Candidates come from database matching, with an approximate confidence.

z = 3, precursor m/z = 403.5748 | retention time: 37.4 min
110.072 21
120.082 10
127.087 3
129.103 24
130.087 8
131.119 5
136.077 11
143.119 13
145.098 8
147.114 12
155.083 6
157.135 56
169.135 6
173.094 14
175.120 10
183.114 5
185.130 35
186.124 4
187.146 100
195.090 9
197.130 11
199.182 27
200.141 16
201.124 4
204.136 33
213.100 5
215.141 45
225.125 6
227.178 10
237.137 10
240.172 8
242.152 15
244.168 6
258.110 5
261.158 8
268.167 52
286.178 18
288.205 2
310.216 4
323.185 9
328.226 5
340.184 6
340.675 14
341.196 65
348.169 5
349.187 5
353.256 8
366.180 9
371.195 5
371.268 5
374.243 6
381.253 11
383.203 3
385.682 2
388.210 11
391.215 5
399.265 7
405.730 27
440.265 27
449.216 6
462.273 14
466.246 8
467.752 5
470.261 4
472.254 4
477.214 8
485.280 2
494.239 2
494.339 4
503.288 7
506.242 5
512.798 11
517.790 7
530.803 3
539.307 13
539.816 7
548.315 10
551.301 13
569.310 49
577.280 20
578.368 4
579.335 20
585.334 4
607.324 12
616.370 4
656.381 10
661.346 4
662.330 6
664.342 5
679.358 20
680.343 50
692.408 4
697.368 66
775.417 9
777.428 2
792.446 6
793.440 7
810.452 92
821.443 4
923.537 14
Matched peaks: 147.114 y1 +K, 204.136 y2 +G, 341.196 y3 +H, 440.265 y4 +V, 569.310 y5 +Q(deam), 697.368 y6 +Q, 349.187 y6²⁺, 810.452 y7 +L, 405.730 y7²⁺, 923.537 y8 +L, 462.273 y8²⁺, 512.798 y9²⁺ +T, 548.315 y10²⁺ +A, 185.130 b2 +IA, 286.178 b3 +T, 399.265 b4 +L, 129.103 y1-H2O, 130.087 y1-NH3, 186.124 y2-H2O, 323.185 y3-H2O, 680.343 y6-NH3, 340.675 y6-NH3²⁺, 539.307 y10-H2O²⁺, 268.167 b3-H2O, 381.253 b4-H2O, 494.339 b5-H2O, 157.135 a2, 371.268 a4, 145.098 internal AT-CO, 155.083 internal AT-H2O, 173.094 internal AT, 187.146 internal TL-CO, 195.090 internal HG, 197.130 internal TL-H2O, 199.182 internal LL-CO, 215.141 internal TL, 227.178 internal LL, 237.137 internal VH, 242.152 internal LQ, 258.110 internal QQ(deam), 310.216 internal TLL-H2O, 328.226 internal TLL, 366.180 internal Q(deam)VH, 371.195 internal LQQ(deam), 470.261 internal LQQ(deam)V, 494.239 internal QQ(deam)VH, 110.072 imm(H)
Sequence: IATLLQQ(deam)VHGK
ID confidence: almost certain
Modified residues: deamidation on Q7
Formula: C54H93N15O16
Calculated monoisotopic mass: 1207.6925 Da
Matched intensity: 73%
Source protein: tRNA wybutosine-synthesizing protein 2 homolog (TRMT12, Q53H54)
Location: 403-413
Protein's organism: Homo sapiens
Observed mass: 1207.703 Da

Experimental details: Species: Homo sapiens. The protease here was trypsin. The technique used to fragment the peptides was HCD.